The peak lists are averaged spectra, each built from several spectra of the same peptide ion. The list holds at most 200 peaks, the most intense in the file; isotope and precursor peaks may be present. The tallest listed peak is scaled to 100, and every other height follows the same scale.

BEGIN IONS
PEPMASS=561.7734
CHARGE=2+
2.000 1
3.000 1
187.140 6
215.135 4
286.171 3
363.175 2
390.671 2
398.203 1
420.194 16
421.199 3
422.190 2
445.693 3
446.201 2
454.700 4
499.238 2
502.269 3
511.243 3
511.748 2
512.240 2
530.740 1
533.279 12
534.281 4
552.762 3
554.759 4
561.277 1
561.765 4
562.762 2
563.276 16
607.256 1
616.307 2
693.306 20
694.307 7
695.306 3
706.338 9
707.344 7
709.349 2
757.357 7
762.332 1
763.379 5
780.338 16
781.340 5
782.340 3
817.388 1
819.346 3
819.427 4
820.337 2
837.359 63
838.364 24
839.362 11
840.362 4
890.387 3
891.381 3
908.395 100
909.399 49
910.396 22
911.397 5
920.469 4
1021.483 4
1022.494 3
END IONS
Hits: {"TLAGSC(+57.02)IGGMR": "confident, 99%"}
Modifications: carbamidomethylation on C6 | Monoisotopic mass: 1121.5321 Da | Matched intensity: 85% | Backbone bonds with an ion: 8 of 10
Fragment ions: 363.175 = y3, 420.194 = y4, 533.279 = y5, 693.306 = y6, 780.338 = y7, 390.671 = y7(2+), 837.359 = y8, 908.395 = y9, 454.700 = y9(2+), 1021.483 = y10, 511.243 = y10(2+), 215.135 = b2, 286.171 = b3, 762.332 = y7-H2O, 819.346 = y8-H2O, 820.337 = y8-NH3, 890.387 = y9-H2O, 891.381 = y9-NH3, 445.693 = y9-H2O(2+), 187.140 = a2, 552.762 = precursor-H2O(2+), 561.765 = precursor(2+), 421.199 = y4 isotope, 446.201 = y9-H2O(2+) isotope, 511.748 = y10(2+) isotope, 512.240 = y10(2+) 2nd isotope, 534.281 = y5 isotope, 694.307 = y6 isotope, 695.306 = y6 2nd isotope, 781.340 = y7 isotope, 782.340 = y7 2nd isotope, 838.364 = y8 isotope, 839.362 = y8 2nd isotope, 840.362 = y8 3rd isotope, 909.399 = y9 isotope, 910.396 = y9 2nd isotope, 911.397 = y9 3rd isotope, 1022.494 = y10 isotope

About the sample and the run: Material from Zea mays was analysed. Ions fragmented via CID.